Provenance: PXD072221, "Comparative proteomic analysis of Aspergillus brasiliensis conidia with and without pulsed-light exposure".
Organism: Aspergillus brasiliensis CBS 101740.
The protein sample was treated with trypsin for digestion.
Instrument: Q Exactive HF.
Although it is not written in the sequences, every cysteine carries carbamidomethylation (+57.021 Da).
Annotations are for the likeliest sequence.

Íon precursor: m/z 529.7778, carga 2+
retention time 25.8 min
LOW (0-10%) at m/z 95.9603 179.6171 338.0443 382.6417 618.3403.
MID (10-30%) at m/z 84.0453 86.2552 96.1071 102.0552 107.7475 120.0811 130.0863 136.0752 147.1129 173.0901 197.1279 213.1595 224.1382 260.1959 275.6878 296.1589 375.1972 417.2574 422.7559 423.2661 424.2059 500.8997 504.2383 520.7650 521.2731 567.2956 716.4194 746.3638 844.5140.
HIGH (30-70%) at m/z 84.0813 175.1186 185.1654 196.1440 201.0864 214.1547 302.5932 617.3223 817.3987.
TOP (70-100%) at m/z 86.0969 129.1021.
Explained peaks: Imm-L/I at 86.10 | y7 at 817.40 | y1 at 175.12 | y5 at 617.32 | a2 at 214.15 | y4 at 504.24 | precursor-H2O^2 at 520.77 | y3 at 375.20 | y6 at 746.36 | b2-H2O at 224.14 | Imm-E at 102.06 | b3-NH3 at 296.16 | Imm-E-H2O at 84.05
First choice: QLAEIEAER
Certainty: 99%
Other candidates: n/a
Chemical formula: C44H75N13O17 | Theoretical neutral mass: 1057.5404 Da | Error: +0.6 ppm | Share of listed intensity explained: 41% | Measured neutral mass: 1057.541 Da